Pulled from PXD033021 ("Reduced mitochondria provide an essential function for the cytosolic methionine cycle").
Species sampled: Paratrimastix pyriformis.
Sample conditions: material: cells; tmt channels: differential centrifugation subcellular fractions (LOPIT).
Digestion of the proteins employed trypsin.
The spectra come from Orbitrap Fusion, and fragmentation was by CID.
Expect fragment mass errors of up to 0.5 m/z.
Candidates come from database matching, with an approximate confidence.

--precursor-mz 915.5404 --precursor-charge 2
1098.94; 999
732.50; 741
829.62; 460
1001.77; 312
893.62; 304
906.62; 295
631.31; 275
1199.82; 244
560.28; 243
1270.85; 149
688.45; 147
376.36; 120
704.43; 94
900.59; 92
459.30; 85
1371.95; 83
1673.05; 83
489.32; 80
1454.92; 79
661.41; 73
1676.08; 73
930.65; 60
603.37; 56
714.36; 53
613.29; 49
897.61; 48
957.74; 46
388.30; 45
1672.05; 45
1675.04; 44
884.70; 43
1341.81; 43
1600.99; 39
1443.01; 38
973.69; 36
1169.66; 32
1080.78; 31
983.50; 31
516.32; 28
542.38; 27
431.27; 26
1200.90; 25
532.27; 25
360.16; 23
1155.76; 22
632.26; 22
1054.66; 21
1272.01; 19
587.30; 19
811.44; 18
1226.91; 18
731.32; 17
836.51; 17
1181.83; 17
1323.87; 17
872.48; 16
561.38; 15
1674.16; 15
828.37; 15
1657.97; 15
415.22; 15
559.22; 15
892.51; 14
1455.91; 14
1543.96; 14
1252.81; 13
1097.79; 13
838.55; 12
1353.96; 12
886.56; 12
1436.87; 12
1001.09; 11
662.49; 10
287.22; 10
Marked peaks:
- 360.16: a2
- 376.36: y1
- 388.30: b2
- 431.27: a3
- 459.30: b3
- 489.32: y2
- 532.27: a4
- 560.28: b4
- 561.38: b4 M+1
- 603.37: a5
- 613.29: b5-H2O
- 631.31: b5
- 632.26: b5 M+1
- 661.41: y4
- 662.49: y4 M+1
- 704.43: a6
- 732.50: b6 or y5
- 829.62: y6 or b7
- 900.59: b8
- 906.62: precursor-H2O 2+
- 930.65: y7
- 973.69: a9
- 1001.77: y8
- 1098.94: y9
- 1169.66: b11
- 1199.82: y10
- 1200.90: y10 M+1
- 1270.85: y11 or b12
- 1341.81: b13
- 1371.95: y12
- 1443.01: y13
- 1454.92: b14
- 1455.91: b14 M+1
Rank 1: [TMT6plex]-GTATATPATPATALK[TMT6plex] (99%)
Mods: a TMT 6/10/11-plex tag on the N-terminus and a TMT 6/10/11-plex tag on K15; Molecular formula: C75[13C]8H142N18[15N]2O25; Intensity explained: 77%; Measured neutral mass: 1829.066 Da